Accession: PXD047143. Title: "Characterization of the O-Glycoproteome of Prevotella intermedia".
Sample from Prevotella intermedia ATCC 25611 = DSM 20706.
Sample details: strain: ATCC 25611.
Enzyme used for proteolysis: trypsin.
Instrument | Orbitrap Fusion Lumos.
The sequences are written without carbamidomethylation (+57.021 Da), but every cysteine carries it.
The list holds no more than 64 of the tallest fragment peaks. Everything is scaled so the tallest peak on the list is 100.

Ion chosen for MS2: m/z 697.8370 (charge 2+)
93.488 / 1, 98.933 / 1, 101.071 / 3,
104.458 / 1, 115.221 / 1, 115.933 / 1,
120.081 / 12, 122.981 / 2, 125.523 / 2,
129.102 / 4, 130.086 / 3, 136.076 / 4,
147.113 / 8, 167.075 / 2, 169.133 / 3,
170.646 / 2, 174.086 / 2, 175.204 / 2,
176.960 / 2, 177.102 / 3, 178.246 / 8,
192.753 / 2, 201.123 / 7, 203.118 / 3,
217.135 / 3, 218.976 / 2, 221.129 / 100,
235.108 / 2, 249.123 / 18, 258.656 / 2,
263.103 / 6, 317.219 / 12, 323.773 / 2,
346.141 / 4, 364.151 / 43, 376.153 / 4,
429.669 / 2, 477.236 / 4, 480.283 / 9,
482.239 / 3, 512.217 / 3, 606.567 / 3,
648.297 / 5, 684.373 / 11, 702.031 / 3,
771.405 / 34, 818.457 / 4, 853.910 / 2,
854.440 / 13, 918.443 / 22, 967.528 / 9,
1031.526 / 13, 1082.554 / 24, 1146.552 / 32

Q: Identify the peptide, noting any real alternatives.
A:
1) TFDLM[+15.9949]SGFYGIK	99%

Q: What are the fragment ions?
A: 120.08 (Imm-F), 129.10 (y1-18), 130.09 (y1-17), 136.08 (Imm-Y), 147.11 (y1), 221.13 (a2), 235.11 (int FD-28), 249.12 (b2), 263.10 (int FD), 317.22 (y3), 346.14 (b3-18), 364.15 (b3), 376.15 (int DLM[+15.9949]), 477.24 (b4), 480.28 (y4), 684.37 (y6), 771.41 (y7), 854.44 (y8-64), 918.44 (y8), 967.53 (y9-64), 1031.53 (y9), 1082.55 (y10-64), 1146.55 (y10)

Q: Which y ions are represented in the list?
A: y1, y3, y4, y6, y7, y8, y9 and y10.

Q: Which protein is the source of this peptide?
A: FprA family A-type flavoprotein (CTM58_06920, A0A2M8TV93), residues 104 to 115; it is shared, with other genes numbering 11.

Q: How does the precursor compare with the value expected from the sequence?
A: The error is +0.5 ppm, given a calculated m/z of 697.8367.